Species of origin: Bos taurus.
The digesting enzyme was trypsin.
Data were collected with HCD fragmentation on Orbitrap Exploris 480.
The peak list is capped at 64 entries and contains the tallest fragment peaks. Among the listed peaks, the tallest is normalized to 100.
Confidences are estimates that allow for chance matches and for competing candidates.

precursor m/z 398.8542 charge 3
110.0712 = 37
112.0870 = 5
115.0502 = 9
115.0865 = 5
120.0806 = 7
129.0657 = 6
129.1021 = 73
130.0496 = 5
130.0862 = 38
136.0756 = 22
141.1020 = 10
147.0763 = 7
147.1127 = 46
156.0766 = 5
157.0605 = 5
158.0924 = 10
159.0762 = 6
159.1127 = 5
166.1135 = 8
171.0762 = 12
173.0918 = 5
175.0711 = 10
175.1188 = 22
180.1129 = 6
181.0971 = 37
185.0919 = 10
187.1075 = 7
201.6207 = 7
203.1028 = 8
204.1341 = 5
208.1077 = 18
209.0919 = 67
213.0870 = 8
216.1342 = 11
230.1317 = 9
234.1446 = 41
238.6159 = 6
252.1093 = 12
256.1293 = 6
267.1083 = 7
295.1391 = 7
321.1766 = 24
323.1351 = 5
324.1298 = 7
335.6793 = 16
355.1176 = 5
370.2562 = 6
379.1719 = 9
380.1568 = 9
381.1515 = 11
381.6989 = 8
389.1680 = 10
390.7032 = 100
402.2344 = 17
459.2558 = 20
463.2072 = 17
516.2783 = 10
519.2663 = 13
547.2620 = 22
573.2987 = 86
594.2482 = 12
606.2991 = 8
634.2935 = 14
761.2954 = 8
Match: NHHEENISSK (confidence 0.99)
Modifications: none
Molecular formula: C48H75N17O19
Theoretical neutral mass: 1193.5425 Da
Intensity explained: 30%
Backbone bonds with an ion: 7 of 9
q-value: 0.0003
Protein match: Spectrin alpha chain, non-erythrocytic 1 (SPTAN1, A0A3Q1N827)
Taxon: Bos taurus
Observed mass: 1193.541 Da
Order not shown by the fragments: N1-H2
Explained peaks: 147.1127 = y1; 234.1446 = y2; 321.1766 = y3; 252.1093 = b2; 389.1680 = b3; 324.1298 = b5++; 761.2954 = b6; 381.1515 = b6++; 129.1021 = y1-H2O; 130.0862 = y1-NH3; 216.1342 = y2-H2O; 110.0712 = imm(H)